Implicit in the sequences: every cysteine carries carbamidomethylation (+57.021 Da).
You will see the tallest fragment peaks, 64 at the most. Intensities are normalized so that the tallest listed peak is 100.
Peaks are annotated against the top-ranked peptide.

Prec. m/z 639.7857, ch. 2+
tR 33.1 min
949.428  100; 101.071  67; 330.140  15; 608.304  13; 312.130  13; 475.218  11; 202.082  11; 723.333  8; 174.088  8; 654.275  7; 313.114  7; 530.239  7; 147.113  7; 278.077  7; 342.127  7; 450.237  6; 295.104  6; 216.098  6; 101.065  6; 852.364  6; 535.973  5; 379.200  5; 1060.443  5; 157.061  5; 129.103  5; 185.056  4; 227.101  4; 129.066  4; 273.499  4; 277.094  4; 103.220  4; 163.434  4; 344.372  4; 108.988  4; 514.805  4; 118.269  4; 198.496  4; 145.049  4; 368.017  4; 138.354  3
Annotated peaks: y9 = 949.428 | Imm-Q = 101.071 | b3 = 330.140 | y6 = 608.304 | b3-H2O = 312.130 | y9^2 = 475.218 | b2 = 202.082 | y7 = 723.333 | a2 = 174.088 | b3-NH3 = 313.114 | y10-H2O^2 = 530.239 | y1 = 147.113 | internal-PED = 342.127 | y4 = 450.237 | internal-SQ = 216.098 | y3 = 379.200 | y1-H2O = 129.103 | b2-NH3 = 185.056 | internal-PE = 227.101
Putative peptide: NSQPEDSAATMK (99%)
Modified residues: none
Molecular formula: C50H83N15O22S
Monoisotopic mass: 1277.5558 Da
Precursor mass error: +0.8 ppm
Explained intensity: 76%
Bond coverage: 7 of 11
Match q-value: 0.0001
From protein: Biorientation defective 1, isoform E (BOD1, A0A0B4KHZ9)
Protein's organism: Drosophila melanogaster

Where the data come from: Organism(s): Drosophila melanogaster. Sample details: material: whole adult flies; extract: anti-GFP immunoprecipitate. Enzyme used for proteolysis: trypsin. The mass spectrometer was Q Exactive.